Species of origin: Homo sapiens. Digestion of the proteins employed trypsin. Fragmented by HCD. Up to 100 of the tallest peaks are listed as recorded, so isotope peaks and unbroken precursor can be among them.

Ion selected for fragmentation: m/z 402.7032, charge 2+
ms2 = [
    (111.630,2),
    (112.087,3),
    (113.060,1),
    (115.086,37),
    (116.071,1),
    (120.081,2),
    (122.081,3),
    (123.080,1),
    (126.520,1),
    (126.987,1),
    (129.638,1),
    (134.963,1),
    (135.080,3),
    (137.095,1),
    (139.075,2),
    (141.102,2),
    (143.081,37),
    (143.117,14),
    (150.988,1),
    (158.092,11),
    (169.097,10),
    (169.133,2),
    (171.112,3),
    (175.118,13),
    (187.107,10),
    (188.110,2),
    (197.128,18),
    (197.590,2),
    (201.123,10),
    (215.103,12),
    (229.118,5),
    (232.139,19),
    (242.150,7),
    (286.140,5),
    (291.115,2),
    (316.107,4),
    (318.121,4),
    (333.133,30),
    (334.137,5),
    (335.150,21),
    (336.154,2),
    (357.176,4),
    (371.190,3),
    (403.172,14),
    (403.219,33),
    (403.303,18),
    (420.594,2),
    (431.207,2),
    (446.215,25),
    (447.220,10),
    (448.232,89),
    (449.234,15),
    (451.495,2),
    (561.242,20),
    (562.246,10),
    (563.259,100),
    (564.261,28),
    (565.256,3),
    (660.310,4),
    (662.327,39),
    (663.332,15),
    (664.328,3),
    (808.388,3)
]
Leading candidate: (carb)-VVDLC(cam)R - 0.99
Mods: carbamylation on the N-terminus and carbamidomethylation on C5; Molecular formula: C32H57N11O11S; Calculated mass: 803.3960 Da; Error: -5.1 ppm; Source protein: Alkyldihydroxyacetonephosphate synthase, peroxisomal (AGPS, O00116)
Assignments: 175.118 [y1], 335.150 [y2], 448.232 [y3], 563.259 [y4], 662.327 [y5], 143.081 [b1], 242.150 [b2], 357.176 [b3], 158.092 [y1-NH3], 318.121 [y2-NH3], 431.207 [y3-NH3], 115.086 [a1], 187.107 [VD-CO internal], 201.123 [DL-CO internal], 215.103 [VD internal], 229.118 [DL internal], 112.087 [imm. R-NH3], 188.110 [VD-CO internal 13C], 336.154 [y2 13C], 449.234 [y3 13C], 564.261 [y4 13C], 663.332 [y5 13C]